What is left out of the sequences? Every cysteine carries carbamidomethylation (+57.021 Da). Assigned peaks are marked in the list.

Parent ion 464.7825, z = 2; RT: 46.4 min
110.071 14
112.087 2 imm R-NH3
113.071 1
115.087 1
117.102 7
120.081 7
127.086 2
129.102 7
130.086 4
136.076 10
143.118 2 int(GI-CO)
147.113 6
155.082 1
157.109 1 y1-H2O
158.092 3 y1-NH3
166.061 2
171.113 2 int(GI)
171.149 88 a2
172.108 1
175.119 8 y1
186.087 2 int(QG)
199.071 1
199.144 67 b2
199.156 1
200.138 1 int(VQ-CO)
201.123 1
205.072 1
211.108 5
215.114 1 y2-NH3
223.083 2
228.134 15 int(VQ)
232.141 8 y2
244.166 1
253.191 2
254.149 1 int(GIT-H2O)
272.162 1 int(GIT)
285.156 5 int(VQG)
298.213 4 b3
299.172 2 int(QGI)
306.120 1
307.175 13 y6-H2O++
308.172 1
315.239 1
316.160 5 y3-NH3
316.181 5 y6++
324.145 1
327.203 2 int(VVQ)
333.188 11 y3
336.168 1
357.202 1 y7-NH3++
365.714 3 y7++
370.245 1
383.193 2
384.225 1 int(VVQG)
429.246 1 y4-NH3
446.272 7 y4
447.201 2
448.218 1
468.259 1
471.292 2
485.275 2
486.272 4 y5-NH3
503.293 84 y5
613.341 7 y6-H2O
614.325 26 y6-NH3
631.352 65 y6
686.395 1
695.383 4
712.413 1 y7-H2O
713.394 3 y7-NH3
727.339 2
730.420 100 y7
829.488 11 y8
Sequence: VVVQGITGR (99%)
Precursor error: +0.3 ppm
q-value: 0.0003
Observed mass: 927.550 Da
Residues the ladder does not order: none

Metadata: Proteins were digested with trypsin. Precursors were fragmented using HCD; instrument: Orbitrap Exploris 480.